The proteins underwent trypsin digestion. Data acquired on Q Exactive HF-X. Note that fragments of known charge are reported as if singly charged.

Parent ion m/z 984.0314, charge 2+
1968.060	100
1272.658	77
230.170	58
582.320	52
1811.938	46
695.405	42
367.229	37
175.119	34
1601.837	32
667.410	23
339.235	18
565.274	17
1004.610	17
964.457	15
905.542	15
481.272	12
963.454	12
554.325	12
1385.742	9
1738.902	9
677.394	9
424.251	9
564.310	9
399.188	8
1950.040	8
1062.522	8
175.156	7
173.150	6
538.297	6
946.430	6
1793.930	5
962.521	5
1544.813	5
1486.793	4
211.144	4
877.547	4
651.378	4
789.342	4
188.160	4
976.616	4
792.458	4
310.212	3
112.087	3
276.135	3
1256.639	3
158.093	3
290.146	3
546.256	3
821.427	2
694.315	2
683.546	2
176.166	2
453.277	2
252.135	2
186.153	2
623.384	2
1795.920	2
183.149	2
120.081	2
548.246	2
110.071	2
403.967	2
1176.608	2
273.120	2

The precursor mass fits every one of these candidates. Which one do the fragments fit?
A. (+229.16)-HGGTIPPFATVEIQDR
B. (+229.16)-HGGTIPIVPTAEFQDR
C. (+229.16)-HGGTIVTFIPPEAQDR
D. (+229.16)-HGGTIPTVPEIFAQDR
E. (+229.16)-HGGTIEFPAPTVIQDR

Choice B ((+229.16)-HGGTIPIVPTAEFQDR).

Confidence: very high
Ions assigned: 110.07 imm. H | 112.09 imm. R-NH3 | 120.08 imm. F | 158.09 y1-NH3 | 175.12 y1 | 183.15 internal-IP-CO | 211.14 internal-IP | 230.17 tag ion | 273.12 y2-NH3 | 276.14 internal-FQ | 290.15 y2 | 310.21 internal-PIV | 339.24 a1 | 367.23 b1 | 399.19 internal-PTAE | 424.25 b2 | 453.28 a3 | 481.27 b3 | 546.26 internal-PTAEF | 548.25 y4-NH3 | 554.33 a4 | 564.31 b4-H2O | 565.27 y4 | 582.32 b4 | 667.41 a5 | 677.39 b5-H2O | 694.32 y5 | 695.41 b5 | 792.46 b6 | 877.55 a7 | 905.54 b7 | 946.43 y8-NH3 | 963.45 y8 | 976.62 a8 | 1004.61 b8 | 1062.52 y9 | 1272.66 y11 | 1385.74 y12 | 1486.79 y13